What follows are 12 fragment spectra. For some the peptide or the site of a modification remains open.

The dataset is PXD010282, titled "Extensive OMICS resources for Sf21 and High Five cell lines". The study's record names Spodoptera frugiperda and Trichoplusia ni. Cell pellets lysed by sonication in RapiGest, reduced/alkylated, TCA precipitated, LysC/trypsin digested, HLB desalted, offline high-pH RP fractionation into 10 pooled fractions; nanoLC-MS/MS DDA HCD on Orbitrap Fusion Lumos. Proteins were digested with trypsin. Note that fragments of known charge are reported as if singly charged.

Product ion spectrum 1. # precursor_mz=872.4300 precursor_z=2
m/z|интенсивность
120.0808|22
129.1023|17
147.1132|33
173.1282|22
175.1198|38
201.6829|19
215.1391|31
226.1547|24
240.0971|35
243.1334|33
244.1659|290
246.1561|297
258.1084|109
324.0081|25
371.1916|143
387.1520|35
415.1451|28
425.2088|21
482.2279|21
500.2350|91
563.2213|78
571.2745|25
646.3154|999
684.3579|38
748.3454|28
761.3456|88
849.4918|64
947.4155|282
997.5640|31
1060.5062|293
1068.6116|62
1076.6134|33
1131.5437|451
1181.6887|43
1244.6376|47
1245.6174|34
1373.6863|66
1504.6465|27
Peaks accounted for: 175.1198 = y1 +R; 246.1561 = y2 +A; 646.3154 = y6; 761.3456 = y7 +D; 947.4155 = y8 +W; 1060.5062 = y9 +L; 1131.5437 = y10 +A; 1244.6376 = y11 +I; 1373.6863 = y12 +E; 243.1334 = b2 +LE; 371.1916 = b3 +Q; 500.2350 = b4 +E; 684.3579 = b6 +IA; 482.2279 = b4-H2O; 215.1391 = a2; 240.0971 = internal EQ-H2O; 258.1084 = internal EQ; 387.1520 = internal EQE
Match: LEQEIALWDPSTN[Deamidated]AR
Match confidence: very high, 98%
Elemental formula: C76H118N20O27
Protein match: U1 small nuclear ribonucleoprotein 70 kDa (LOC113508865, A0A7E5X5P6)
Protein's organism: Trichoplusia ni

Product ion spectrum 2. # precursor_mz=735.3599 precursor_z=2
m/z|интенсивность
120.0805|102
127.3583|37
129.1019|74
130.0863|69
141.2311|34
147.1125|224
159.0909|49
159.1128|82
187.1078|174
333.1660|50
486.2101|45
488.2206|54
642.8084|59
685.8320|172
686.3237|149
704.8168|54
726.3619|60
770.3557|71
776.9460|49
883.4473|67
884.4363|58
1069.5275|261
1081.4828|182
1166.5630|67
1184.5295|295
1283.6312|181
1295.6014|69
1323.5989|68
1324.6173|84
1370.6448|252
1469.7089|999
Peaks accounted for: 147.1125 = y1 +K; 770.3557 = y6; 883.4473 = y7 +L; 1069.5275 = y8 +W; 1184.5295 = y9 +D; 1283.6312 = y10 +V; 1370.6448 = y11 +S; 685.8320 = y11²⁺; 187.1078 = b2 +VS; 1081.4828 = b9; 1323.5989 = b11 +LE; 129.1019 = y1-H2O; 130.0863 = y1-NH3; 159.1128 = a2; 726.3619 = parent-H2O²⁺; 1469.7089 = parent; 159.0909 = Imm-W
Match: VSVDWLTEELEK and a sodium ion in place of a proton (+21.982 Da), position not fixed by the fragments
Match confidence: high, 90%
Protein match: Probable elongation factor 1-delta isoform X1 (LOC113496314, A0A7E5VSF0)
Protein's organism: Trichoplusia ni

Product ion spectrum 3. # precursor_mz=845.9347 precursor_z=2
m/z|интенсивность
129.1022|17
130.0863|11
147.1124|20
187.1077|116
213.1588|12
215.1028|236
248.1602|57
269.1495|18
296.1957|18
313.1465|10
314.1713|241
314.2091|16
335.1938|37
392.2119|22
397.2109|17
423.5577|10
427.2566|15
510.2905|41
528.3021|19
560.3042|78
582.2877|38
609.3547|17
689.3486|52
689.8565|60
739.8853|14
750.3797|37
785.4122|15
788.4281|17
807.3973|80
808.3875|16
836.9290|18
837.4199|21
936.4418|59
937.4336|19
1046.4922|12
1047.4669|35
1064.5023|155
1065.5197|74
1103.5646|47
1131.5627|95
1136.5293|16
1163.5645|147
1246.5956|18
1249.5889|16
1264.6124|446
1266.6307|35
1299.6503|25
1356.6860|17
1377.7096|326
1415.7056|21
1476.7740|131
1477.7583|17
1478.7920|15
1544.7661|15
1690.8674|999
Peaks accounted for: 147.1124 = y1 +K; 248.1602 = y2 +T; 335.1938 = y3 +S; 392.2119 = y4 +G; 560.3042 = y6 +PA; 785.4122 = y9 +GPA; 936.4418 = y10 +E[Cation:Na]; 1064.5023 = y11 +Q; 1163.5645 = y12 +V; 582.2877 = y12²⁺; 1264.6124 = y13 +T; 1377.7096 = y14 +L; 689.3486 = y14²⁺; 1476.7740 = y15 +V; 788.4281 = y16²⁺ +V; 215.1028 = b2 +DV; 314.1713 = b3 +V; 427.2566 = b4 +L; 528.3021 = b5 +T; 1131.5627 = b11; 1299.6503 = b13 +PA; 1356.6860 = b14 +G; 1544.7661 = b16 +ST; 129.1022 = y1-H2O; 130.0863 = y1-NH3; 1046.4922 = y11-H2O; 1047.4669 = y11-NH3; 1246.5956 = y13-H2O; 510.2905 = b5-H2O; 609.3547 = b6-H2O; 187.1077 = a2; 1103.5646 = a11; 836.9290 = parent-H2O²⁺; 837.4199 = parent-NH3²⁺; 1690.8674 = parent; 213.1588 = internal VL; 296.1957 = internal VLT-H2O; 314.2091 = internal VLT; 689.8565 = y14²⁺ M+1
Match: DVVLTVQEGPAPAGSTK and a sodium ion in place of a proton (+21.982 Da), position not fixed by the fragments
Match confidence: high, 90%
Protein match: Arrestin domain-containing protein 17 (LOC113503604, A0A7E5WL28)
Protein's organism: Trichoplusia ni

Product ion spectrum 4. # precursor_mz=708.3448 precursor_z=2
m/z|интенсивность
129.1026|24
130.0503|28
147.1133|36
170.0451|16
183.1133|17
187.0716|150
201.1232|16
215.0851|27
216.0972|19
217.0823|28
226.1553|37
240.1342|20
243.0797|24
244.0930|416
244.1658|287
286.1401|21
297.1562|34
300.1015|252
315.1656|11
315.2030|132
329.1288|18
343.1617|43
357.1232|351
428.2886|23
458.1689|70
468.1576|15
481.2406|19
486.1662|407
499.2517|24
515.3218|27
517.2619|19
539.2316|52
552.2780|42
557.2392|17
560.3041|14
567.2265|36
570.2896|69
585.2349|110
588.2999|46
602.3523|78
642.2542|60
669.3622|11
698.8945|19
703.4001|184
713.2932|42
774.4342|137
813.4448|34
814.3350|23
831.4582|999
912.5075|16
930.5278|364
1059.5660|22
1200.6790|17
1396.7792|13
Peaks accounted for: 147.1133 = y1 +K; 244.1658 = y2 +P; 315.2030 = y3 +A; 428.2886 = y4 +L; 515.3218 = y5 +S; 602.3523 = y6 +S; 703.4001 = y7 +T; 774.4342 = y8 +A; 831.4582 = y9 +G; 930.5278 = y10 +V; 1059.5660 = y11 +E; 243.0797 = b2 +C[Pyro-carbamidomethyl]V; 300.1015 = b3 +G; 357.1232 = b4 +G; 486.1662 = b5 +E; 585.2349 = b6 +V; 642.2542 = b7 +G; 713.2932 = b8 +A; 814.3350 = b9 +T; 129.1026 = y1-H2O; 226.1553 = y2-H2O; 813.4448 = y9-H2O; 912.5075 = y10-H2O; 468.1576 = b5-H2O; 567.2265 = b6-H2O; 215.0851 = a2; 329.1288 = a4; 458.1689 = a5; 557.2392 = a6; 183.1133 = internal SL-H2O; 187.0716 = internal GE; 201.1232 = internal SL; 244.0930 = internal GGE; 286.1401 = internal GEV; 343.1617 = internal VGGE
Match: C[Pyro-carbamidomethyl]VGGEVGATSSLAPK
Match confidence: moderate, 75%

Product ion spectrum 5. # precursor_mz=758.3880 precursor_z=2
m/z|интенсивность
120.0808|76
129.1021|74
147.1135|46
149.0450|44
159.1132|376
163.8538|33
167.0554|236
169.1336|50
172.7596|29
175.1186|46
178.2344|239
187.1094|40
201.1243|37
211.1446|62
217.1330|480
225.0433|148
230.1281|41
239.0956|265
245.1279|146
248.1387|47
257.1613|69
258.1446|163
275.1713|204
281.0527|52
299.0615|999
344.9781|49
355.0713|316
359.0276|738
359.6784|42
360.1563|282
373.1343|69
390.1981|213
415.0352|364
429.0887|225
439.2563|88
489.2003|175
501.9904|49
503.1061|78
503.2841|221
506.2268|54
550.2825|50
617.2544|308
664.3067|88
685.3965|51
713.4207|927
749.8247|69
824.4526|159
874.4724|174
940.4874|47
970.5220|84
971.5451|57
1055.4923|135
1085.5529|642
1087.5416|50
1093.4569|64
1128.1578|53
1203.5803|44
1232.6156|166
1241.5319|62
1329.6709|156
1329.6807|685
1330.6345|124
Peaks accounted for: 147.1135 = y1 +K; 275.1713 = y2 +Q; 390.1981 = y3 +D; 503.2841 = y4 +I; 713.4207 = y6 +PI; 970.5220 = y8 +EQ; 1085.5529 = y9 +D; 1232.6156 = y10 +F; 1329.6709 = y11 +P; 187.1094 = b2 +SV; 129.1021 = y1-H2O; 257.1613 = y2-H2O; 258.1446 = y2-NH3; 824.4526 = y7-NH3; 159.1132 = a2; 360.1563 = internal PFD; 373.1343 = internal DEQ; 439.2563 = internal PIID; 489.2003 = internal PFDE; 617.2544 = internal PFDEQ; 120.0808 = Imm-F
Match: SVPFDEQPIIDQK
Match confidence: very high, 99%
Elemental formula: C68H106N16O23
Protein match: Glyoxalase domain-containing protein 4 (LOC113491685, A0A7E5V8F7)
Protein's organism: Trichoplusia ni

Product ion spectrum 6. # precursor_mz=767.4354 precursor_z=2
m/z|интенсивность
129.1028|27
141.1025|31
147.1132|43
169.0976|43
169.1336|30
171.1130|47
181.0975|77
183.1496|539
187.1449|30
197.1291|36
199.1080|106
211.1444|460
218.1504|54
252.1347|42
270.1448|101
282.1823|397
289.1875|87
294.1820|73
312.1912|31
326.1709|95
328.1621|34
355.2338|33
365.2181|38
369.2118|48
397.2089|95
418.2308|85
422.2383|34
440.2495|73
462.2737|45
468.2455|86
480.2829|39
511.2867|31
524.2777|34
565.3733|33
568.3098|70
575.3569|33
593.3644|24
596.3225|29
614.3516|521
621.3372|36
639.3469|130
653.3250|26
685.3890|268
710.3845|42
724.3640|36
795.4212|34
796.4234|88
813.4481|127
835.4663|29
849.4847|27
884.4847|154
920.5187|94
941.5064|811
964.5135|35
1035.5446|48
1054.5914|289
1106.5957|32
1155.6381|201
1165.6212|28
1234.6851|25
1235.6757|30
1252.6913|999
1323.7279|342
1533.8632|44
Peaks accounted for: 147.1132 = y1 +K; 218.1504 = y2 +A; 289.1875 = y3 +A; 418.2308 = y4 +E; 614.3516 = y6 +PV; 685.3890 = y7 +A; 813.4481 = y8 +Q; 884.4847 = y9 +A; 941.5064 = y10 +G; 1054.5914 = y11 +I; 1155.6381 = y12 +T; 1252.6913 = y13 +P; 1323.7279 = y14 +A; 211.1444 = b2 +PI; 282.1823 = b3 +A; 480.2829 = b5 +PT; 593.3644 = b6 +I; 849.4847 = b9 +GAQ; 920.5187 = b10 +A; 129.1028 = y1-H2O; 796.4234 = y8-NH3; 1234.6851 = y13-H2O; 1235.6757 = y13-NH3; 462.2737 = b5-H2O; 575.3569 = b6-H2O; 183.1496 = a2; 565.3733 = a6; 1533.8632 = parent; 141.1025 = internal AP-CO; 169.0976 = internal AP; 169.1336 = internal PV-CO; 171.1130 = internal IG; 181.0975 = internal PT-H2O; 197.1291 = internal PV; 199.1080 = internal PT; 252.1347 = internal APT-H2O; 270.1448 = internal APT; 294.1820 = internal PTI-H2O; 312.1912 = internal PTI; 326.1709 = internal PVE; 328.1621 = internal GAQA; 369.2118 = internal PTIG; 397.2089 = internal APVE; 440.2495 = internal PTIGA; 468.2455 = internal PVEAA; 568.3098 = internal PTIGAQ
Match: PIAPTIGAQAPVEAAK
Match confidence: very high, 99%
Elemental formula: C69H116N18O21
Protein match: Sialomucin core protein 24-like (LOC113505850, A0A7E5WW28)
Protein's organism: Trichoplusia ni

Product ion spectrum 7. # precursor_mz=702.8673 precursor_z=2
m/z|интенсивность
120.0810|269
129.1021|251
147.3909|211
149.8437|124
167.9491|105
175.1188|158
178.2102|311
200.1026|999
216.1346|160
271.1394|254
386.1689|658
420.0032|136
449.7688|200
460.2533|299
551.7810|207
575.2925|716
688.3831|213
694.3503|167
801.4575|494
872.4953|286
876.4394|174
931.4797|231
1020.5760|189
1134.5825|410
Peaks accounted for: 575.2925 = y5; 688.3831 = y6 +I; 801.4575 = y7 +I; 872.4953 = y8 +A; 1134.5825 = y10 +DF; 200.1026 = b2 +[Carbamyl]-GV; 271.1394 = b3 +A; 386.1689 = b4 +D; 129.1021 = y1-H2O; 694.3503 = parent-NH3²⁺; 120.0810 = Imm-F
Match: [Carbamyl]-GVADFAIIHYAGK
Match confidence: high, 85%
Elemental formula: C65H97N17O18

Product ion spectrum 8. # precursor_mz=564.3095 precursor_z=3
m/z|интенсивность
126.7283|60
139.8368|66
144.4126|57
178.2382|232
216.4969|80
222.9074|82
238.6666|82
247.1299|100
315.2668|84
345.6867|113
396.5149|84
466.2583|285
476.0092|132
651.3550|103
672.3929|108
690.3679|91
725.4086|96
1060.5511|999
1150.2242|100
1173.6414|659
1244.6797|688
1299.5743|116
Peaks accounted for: 247.1299 = y2 +DL; 690.3679 = b6; 345.6867 = b6²⁺; 466.2583 = b8²⁺ +IQ; 1060.5511 = b9 +E; 1173.6414 = b10 +L; 1244.6797 = b11 +A
Match: RLDAPHIQELALSDL
Match confidence: high, 90%
Elemental formula: C74H123N21O24
Protein match: Diamine acetyltransferase 2-like (LOC113493024, A0A7E5VE66)
Protein's organism: Trichoplusia ni

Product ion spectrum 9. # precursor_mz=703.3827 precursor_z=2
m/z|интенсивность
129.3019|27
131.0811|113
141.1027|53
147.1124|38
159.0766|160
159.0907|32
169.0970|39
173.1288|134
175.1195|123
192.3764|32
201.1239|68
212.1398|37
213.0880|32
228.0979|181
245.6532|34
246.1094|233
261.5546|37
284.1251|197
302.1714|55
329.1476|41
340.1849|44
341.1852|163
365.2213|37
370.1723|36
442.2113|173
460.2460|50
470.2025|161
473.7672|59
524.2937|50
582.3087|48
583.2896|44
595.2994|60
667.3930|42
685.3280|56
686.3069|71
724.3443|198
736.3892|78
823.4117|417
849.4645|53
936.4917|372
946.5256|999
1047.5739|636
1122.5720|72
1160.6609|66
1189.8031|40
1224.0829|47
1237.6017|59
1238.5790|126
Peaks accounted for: 147.1124 = y1 +K; 365.2213 = y3 +FA; 736.3892 = y6 +EEL; 849.4645 = y7 +L; 946.5256 = y8 +P; 473.7672 = y8²⁺; 1047.5739 = y9 +T; 524.2937 = y9²⁺; 1160.6609 = y10 +I; 159.0766 = b2 +SA; 246.1094 = b3 +S; 460.2460 = b5 +IT; 201.1239 = y2-NH3; 228.0979 = b3-H2O; 341.1852 = b4-H2O; 131.0811 = a2; 302.1714 = internal SIT; 340.1849 = internal PLE
Match: SASITPLEELFAK
Match confidence: very high, 99%
Elemental formula: C64H104N14O21

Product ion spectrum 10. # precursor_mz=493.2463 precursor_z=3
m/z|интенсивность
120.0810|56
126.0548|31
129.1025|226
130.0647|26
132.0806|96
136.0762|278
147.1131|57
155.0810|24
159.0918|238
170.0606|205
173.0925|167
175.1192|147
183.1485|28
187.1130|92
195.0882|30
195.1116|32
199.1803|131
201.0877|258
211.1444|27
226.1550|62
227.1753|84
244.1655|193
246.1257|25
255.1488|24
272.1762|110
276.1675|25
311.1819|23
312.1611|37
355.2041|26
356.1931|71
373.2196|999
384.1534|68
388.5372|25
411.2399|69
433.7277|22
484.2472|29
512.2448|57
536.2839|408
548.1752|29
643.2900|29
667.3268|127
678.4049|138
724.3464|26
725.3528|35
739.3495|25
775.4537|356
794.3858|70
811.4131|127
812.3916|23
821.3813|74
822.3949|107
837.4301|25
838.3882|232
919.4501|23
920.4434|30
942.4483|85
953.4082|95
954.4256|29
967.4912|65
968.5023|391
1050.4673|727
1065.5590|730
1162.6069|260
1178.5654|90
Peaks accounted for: 175.1192 = y1 +R; 276.1675 = y2 +T; 373.2196 = y3 +P; 187.1130 = y3²⁺; 536.2839 = y4 +Y; 667.3268 = y5 +M; 838.3882 = y7 +GN; 953.4082 = y8 +N[Deamidated]; 1050.4673 = y9 +P; 1178.5654 = y10 +K; 811.4131 = b7; 942.4483 = b8 +M; 356.1931 = y3-NH3; 411.2399 = b3-NH3; 312.1611 = b5-NH3²⁺; 794.3858 = b7-NH3; 272.1762 = a2; 226.1550 = internal KP; 384.1534 = internal PN[Deamidated]GN; 136.0762 = Imm-Y; 159.0918 = Imm-W
Match: WLKPN[Deamidated]GNMYPTR
Match confidence: very high, 99%
Elemental formula: C67H100N18O18S

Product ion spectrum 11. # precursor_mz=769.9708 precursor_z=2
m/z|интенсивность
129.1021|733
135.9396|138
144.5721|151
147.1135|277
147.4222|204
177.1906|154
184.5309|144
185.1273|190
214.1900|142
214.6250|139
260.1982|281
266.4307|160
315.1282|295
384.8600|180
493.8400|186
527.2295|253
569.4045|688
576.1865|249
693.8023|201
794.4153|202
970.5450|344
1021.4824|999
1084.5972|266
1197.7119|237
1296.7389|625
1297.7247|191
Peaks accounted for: 147.1135 = y1 +K; 260.1982 = y2 +L; 569.4045 = y5 +PVL; 970.5450 = y9; 1084.5972 = y10 +N; 1296.7389 = y12 +VL; 129.1021 = y1-H2O; 214.1900 = a2; 315.1282 = internal NEA
Match: KIVLNSNEAPVLLK selected as M+1
Match confidence: high, 90%
Elemental formula: C70H124N18O20
Protein match: Death-inducer obliterator 1 (LOC113501928, A0A7E5WEA6)
Protein's organism: Trichoplusia ni

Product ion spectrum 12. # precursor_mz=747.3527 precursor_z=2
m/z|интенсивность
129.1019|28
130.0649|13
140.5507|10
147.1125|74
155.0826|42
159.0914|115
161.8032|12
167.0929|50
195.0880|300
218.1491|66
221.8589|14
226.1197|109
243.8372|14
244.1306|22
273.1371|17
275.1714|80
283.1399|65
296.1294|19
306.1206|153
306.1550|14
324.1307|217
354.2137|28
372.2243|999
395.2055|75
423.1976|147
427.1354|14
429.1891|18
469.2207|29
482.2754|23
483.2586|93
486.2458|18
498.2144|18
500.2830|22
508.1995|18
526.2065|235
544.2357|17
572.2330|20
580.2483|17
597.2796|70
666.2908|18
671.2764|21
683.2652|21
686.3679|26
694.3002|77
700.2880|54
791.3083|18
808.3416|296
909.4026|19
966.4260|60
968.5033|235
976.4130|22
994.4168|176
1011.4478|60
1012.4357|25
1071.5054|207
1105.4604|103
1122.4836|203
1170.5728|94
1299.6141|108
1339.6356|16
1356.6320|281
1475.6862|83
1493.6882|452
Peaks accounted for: 147.1125 = y1 +K; 218.1491 = y2 +A; 275.1714 = y3 +G; 372.2243 = y4 +P; 500.2830 = y5 +Q; 686.3679 = y6 +W; 968.5033 = y9 +PAN; 1071.5054 = y10 +C; 1170.5728 = y11 +V; 1299.6141 = y12 +E; 1356.6320 = y13 +G; 195.0880 = b2 +HG; 324.1307 = b3 +E; 423.1976 = b4 +V; 526.2065 = b5 +C; 694.3002 = b7 +PA; 808.3416 = b8 +N; 994.4168 = b9 +W; 1122.4836 = b10 +Q; 129.1019 = y1-H2O; 354.2137 = y4-H2O; 483.2586 = y5-NH3; 306.1206 = b3-H2O; 508.1995 = b5-H2O; 791.3083 = b8-NH3; 976.4130 = b9-H2O; 1105.4604 = b10-NH3; 167.0929 = a2; 395.2055 = a4; 498.2144 = a5; 966.4260 = a9; 1493.6882 = parent; 155.0826 = internal PG; 226.1197 = internal QP; 283.1399 = internal PAN; 429.1891 = internal NWQ; 469.2207 = internal PANW; 597.2796 = internal PANWQ; 159.0914 = Imm-W
Match: HGEVCPANWQPGAK
Match confidence: very high, 99%
Elemental formula: C65H96N20O19S
Protein match: thioredoxin-dependent peroxiredoxin (LOC113493007, A0A7E5VE60)
Protein's organism: Trichoplusia ni